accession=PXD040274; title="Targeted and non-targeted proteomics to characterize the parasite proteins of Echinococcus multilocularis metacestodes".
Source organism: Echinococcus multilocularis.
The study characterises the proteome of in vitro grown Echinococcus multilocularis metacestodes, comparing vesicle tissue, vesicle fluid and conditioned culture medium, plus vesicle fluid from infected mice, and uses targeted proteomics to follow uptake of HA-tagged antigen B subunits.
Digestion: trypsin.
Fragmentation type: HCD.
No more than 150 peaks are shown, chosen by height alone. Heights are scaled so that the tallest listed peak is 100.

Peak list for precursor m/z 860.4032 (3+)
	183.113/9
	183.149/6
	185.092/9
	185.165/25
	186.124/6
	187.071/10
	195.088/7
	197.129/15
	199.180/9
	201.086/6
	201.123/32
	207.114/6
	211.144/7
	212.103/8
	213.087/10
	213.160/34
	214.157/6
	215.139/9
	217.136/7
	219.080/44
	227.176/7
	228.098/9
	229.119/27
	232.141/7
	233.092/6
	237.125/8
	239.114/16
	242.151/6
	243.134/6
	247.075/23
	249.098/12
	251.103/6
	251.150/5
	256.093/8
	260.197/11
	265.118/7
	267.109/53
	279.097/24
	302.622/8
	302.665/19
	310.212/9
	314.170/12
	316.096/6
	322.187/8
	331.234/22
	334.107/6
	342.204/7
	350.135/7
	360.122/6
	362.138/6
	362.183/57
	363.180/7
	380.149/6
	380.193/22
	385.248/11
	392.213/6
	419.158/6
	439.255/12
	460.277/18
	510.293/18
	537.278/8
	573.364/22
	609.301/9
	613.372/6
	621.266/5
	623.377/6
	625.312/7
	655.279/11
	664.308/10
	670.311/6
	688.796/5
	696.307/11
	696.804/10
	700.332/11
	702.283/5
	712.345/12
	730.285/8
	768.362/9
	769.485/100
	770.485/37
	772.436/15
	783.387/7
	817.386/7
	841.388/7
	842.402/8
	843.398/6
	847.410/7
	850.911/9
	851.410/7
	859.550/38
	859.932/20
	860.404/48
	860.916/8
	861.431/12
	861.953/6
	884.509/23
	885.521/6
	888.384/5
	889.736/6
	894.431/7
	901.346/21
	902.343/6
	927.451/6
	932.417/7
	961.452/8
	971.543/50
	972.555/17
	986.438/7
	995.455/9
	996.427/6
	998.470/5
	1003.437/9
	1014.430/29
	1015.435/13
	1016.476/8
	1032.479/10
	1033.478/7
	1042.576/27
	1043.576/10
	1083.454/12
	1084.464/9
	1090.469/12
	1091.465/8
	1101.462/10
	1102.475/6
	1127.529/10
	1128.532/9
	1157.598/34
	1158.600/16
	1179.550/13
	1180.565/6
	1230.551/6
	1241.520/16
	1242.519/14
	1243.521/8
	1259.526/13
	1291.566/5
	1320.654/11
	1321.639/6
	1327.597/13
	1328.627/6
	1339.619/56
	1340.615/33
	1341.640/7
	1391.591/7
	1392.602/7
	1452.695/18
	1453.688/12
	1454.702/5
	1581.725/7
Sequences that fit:
- DMSTTGHGNLSGTYDASDPVLEALK, probability 99%
Formula: C108H171N29O42S
Protein's organism: Echinococcus multilocularis
Measured neutral mass: 2578.188 Da
Annotated peaks:
260.197  y2
331.234  y3
460.277  y4
573.364  y5
769.485  y7
385.248  y7^2
884.509  y8
971.543  y9
1042.576  y10
1157.598  y11
1320.654  y12
783.387  y15^2
247.075  b2
334.107  b3
730.285  b7
901.346  b9
1014.430  b10
1101.462  b11
1259.526  b13
316.096  b3-H2O
996.427  b10-H2O
1083.454  b11-H2O
1241.520  b13-H2O
621.266  b13-H2O^2
219.080  a2
702.283  a7
986.438  a10
860.404  precursor^3
310.212  internal PVL
314.170  internal LEA
342.204  internal VLE
350.135  internal YDA
439.255  internal PVLE
510.293  internal PVLEA
623.377  internal PVLEAL
770.485  y7+i
902.343  b9+i
1015.435  b10+i
1043.576  y10+i
1084.464  b11-H2O+i
1102.475  b11+i
1158.600  y11+i
1242.519  b13-H2O+i
1243.521  b13-H2O+2i